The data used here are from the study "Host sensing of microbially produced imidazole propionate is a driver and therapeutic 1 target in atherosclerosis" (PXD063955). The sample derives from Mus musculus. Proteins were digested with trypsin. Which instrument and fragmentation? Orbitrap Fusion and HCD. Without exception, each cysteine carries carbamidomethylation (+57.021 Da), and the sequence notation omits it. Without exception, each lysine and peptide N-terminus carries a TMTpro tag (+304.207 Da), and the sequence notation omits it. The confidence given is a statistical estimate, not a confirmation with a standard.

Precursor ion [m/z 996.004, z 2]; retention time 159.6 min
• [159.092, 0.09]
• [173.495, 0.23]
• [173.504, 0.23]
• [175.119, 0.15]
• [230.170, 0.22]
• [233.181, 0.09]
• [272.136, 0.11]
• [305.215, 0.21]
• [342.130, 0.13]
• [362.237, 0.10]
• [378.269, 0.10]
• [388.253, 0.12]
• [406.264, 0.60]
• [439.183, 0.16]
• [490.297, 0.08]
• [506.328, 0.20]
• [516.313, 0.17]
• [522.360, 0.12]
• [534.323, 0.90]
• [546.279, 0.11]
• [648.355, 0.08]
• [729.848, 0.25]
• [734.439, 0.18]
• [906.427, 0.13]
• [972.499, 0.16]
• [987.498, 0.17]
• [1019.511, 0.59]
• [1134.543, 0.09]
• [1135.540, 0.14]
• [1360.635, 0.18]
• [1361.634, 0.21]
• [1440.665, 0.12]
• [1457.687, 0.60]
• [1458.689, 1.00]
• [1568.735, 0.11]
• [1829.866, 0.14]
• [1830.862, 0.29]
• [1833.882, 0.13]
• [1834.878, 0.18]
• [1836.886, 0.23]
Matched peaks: 175.12 [y1], 546.28 [y4], 906.43 [y7], 1019.51 [y8], 1134.54 [y9], 1360.64 [y11], 1457.69 [y12], 406.26 [b1], 534.32 [b2], 972.50 [b6], 272.14 [y2-NH3], 1440.67 [y12-NH3], 516.31 [b2-H2O], 378.27 [a1], 506.33 [a2], 987.50 [prec-NH3++], 342.13 [PED internal], 439.18 [PPED internal], 159.09 [immonium W], 305.22 [tag ion], 1361.63 [y11 isotope], 1458.69 [y12 isotope]
Best match: TQPPEDISCIAWNR
How sure: 99%
Formula: C80[13C]7H136N22[15N]2O27S | Theoretical neutral mass: 1989.9903 Da | Explained intensity: 68% | Protein's organism: Mus musculus | Observed mass: 1989.993 Da | Order not shown by the fragments: P4-E5, S8-I10, A11-N13